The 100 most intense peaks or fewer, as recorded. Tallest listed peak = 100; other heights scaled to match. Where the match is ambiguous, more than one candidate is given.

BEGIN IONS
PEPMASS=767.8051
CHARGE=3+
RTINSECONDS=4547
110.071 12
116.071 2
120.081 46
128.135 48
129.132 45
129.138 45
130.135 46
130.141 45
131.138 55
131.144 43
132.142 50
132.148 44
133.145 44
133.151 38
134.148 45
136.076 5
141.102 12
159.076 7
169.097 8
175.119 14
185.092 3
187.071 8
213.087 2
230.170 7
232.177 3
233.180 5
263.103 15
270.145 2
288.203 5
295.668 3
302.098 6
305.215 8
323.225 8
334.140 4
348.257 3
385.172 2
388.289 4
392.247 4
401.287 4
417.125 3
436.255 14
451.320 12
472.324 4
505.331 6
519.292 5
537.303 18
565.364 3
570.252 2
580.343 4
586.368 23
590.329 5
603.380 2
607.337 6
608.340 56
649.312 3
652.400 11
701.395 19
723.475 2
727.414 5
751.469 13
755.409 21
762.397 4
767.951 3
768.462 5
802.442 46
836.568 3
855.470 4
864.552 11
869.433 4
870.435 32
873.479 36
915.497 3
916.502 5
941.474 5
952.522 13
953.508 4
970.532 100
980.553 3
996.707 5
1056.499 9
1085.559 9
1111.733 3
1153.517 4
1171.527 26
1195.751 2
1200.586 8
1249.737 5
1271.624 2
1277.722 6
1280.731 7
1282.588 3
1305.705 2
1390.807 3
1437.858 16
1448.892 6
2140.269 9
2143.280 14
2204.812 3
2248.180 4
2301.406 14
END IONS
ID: (tmtpro)-SIFVLPNDDLK(tmtpro)K(tmtpro) (probable, 90%)
PTMs: a TMTpro tag on the N-terminus, a TMTpro tag on K11 and a TMTpro tag on K12
Calculated monoisotopic mass: 2300.3926 Da
Mass error: +0.4 ppm
Cleavages seen: 8 of 11
Source protein: Bromodomain PHD finger transcription factor (Bptf, A0A8I5ZVH2)
Protein's organism: Rattus norvegicus
Residues the ladder does not order: P6-D8, L10-K11
Interpreted peaks: 451.320 -> y1, 996.707 -> y3, 1111.733 -> y4, 1437.858 -> y7, 392.247 -> b1, 505.331 -> b2, 652.400 -> b3, 751.469 -> b4, 864.552 -> b5, 1305.705 -> b9, 723.475 -> a4, 2301.406 -> prec, 120.081 -> immonium F, 305.215 -> tag ion, 128.135 -> reporter, 129.132 -> reporter, 129.138 -> reporter, 130.135 -> reporter, 130.141 -> reporter, 131.138 -> reporter, 131.144 -> reporter, 132.142 -> reporter, 132.148 -> reporter, 133.145 -> reporter, 133.151 -> reporter, 134.148 -> reporter

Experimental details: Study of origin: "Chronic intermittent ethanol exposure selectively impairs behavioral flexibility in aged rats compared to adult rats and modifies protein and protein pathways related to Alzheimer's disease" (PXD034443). The sample comes from Rattus norvegicus. Conditions of this sample: material: hippocampus; time: aged (70 weeks old at start); tmt mix: ethanol gavage and water gavage rats; fraction: 16. Enzyme used for proteolysis: trypsin. MS used: Q Exactive HF.